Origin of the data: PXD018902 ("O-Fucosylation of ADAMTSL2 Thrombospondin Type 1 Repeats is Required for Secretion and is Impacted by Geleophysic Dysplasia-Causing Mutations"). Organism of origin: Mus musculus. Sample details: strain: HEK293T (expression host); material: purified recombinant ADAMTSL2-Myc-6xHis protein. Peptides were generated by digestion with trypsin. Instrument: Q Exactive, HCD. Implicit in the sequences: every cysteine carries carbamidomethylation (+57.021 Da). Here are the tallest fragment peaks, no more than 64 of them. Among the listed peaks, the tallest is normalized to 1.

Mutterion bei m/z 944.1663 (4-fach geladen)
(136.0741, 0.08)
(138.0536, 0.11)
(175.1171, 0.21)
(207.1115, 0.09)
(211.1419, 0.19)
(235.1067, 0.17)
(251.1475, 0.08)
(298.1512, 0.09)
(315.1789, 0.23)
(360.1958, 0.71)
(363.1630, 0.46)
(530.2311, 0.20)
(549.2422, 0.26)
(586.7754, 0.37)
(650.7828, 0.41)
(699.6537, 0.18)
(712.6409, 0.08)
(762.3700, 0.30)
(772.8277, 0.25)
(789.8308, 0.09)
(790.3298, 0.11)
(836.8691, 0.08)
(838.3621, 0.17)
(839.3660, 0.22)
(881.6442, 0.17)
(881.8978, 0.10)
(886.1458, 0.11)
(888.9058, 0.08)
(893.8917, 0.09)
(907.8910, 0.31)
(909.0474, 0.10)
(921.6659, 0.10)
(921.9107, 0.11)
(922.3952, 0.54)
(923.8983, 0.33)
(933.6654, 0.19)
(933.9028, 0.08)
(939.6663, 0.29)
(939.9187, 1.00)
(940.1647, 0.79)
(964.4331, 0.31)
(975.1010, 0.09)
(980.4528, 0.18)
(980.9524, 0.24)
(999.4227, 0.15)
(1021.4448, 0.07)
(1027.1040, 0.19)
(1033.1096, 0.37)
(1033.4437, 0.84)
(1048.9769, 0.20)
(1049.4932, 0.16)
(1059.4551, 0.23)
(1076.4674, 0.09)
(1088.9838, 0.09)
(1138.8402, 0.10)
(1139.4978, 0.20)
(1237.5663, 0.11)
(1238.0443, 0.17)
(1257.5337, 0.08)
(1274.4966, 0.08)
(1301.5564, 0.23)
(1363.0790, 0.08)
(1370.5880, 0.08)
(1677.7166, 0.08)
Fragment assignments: Imm-Y at 136.0741; y1 at 175.1171; a2 at 207.1115; internal PL at 211.1419; b2 at 235.1067; internal HI at 251.1475; internal WK at 315.1789; y3 at 360.1958; b3 at 363.1630; y9^2 at 530.2311; b4 at 549.2422; y10^2 at 586.7754; b10^2 at 650.7828; y18^3 at 699.6537; y7 at 762.3700; y13^2 at 772.8277; b12^2 at 789.8308; b12^2 isotope at 790.3298; y14^2 at 836.8691; b13^2 at 839.3660; b14^2 at 907.8910; y8 at 922.3952; y16^2 at 923.8983; prec-18^4 at 939.6663; prec-17^4 at 939.9187; prec-17^4 isotope at 940.1647; b15^2 at 964.4331; y17^2 at 980.4528; y17^2 isotope at 980.9524; b16-17^2 at 999.4227; y26^3 at 1033.1096; y26^3 isotope at 1033.4437; y18^2 at 1048.9769; y9 at 1059.4551; b28^3 at 1138.8402; y21^2 at 1237.5663; b21^2 at 1301.5564; b13 at 1677.7166
Peptide matches:
1. AYQWKPLYPDDYVHISSKPCDLHCSTVDGQR with a calcium ion in place of two protons (+37.947 Da) (unlocalised) (good)
Protein match: ADAMTS-like protein 2 (Adamtsl2, Q7TSK7)
Residues: 129-159
Protein's organism: Mus musculus